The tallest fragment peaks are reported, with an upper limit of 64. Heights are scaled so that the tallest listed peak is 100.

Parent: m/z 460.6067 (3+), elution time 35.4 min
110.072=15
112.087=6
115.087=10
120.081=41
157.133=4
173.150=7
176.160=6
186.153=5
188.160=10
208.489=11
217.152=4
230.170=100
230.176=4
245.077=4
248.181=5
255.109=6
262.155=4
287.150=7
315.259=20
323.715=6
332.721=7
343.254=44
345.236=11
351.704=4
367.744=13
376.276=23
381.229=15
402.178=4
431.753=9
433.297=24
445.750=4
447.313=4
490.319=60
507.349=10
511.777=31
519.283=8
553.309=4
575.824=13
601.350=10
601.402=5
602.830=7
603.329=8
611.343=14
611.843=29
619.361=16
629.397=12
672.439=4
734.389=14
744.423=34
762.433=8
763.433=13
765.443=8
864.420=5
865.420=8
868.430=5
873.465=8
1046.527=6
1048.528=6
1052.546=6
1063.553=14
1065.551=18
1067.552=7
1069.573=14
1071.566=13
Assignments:
y1 +K(tmt) 376.276
y2 +G 433.297
y2 2+ 217.152
y4 +EG 619.361
y5 +D 734.389
y7 2+ +FR 519.283
b1 +(tmt)-I 343.254
b2 +F 490.319
b3 2+ +R 323.715
b4 2+ +D 381.229
b5 2+ +E 445.750
y4-H2O 601.350
b3-NH3 629.397
b4-NH3 744.423
b5-NH3 873.465
a1 315.259
internal DE 245.077
immonium R-NH3 112.087
immonium F 120.081
cleaved tag 230.170
Top hit: (tmt)-IFRDEGGK(tmt), probability 99%
Modified residues: a TMT 6/10/11-plex tag on the N-terminus and a TMT 6/10/11-plex tag on K8; Precursor error: +0.6 ppm; Share of listed intensity explained: 53%; Bond coverage: 7 of 7; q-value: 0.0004; Order not fixed by the main ion series: none

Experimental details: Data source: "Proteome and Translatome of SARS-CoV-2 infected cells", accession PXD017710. Sample from Homo sapiens. Experimental condition: run type: fraction series; material: cells; fraction: 5. Protein digestion was performed with trypsin. Fragment spectra were generated by HCD and measured on Q Exactive HF.